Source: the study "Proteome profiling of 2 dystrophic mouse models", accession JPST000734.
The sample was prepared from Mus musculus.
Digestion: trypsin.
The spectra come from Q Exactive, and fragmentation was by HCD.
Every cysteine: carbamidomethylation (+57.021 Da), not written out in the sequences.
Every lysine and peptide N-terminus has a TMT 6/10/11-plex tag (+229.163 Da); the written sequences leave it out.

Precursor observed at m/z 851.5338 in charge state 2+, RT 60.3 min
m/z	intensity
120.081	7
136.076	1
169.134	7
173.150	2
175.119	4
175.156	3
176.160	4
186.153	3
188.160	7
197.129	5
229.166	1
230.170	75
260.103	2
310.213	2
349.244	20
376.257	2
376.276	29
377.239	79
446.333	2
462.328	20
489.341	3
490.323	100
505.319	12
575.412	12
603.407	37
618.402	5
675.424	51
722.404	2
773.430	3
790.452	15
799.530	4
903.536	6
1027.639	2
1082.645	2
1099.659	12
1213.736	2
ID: FLIPVLN(+0.98)GLEK
Est. probability: 0.99
Not ruled out: none found
Monoisotopic mass: 1701.0482 Da; Intensity explained: 93%; Bonds covered: 9 of 10; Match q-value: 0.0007; Protein match: Symplekin (Sympk, Q80X82); Position in protein: 890-900; Species: Mus musculus; Neutral mass: 1701.053 Da; Order not fixed by the main ion series: P4-V5
Assigned peaks: {"immonium F": 120.081, "int. PV-CO": 169.134, "int. PV": 197.129, "intact tag": 230.170, "int. IPV": 310.213, "a1": 349.244, "y1": 376.276, "b1": 377.239, "a2": 462.328, "b2": 490.323, "y2": 505.319, "a3": 575.412, "b3": 603.407, "y3": 618.402, "y4": 675.424, "y5-NH3": 773.430, "y5": 790.452, "b5": 799.530, "y6": 903.536, "b7": 1027.639, "y8": 1099.659}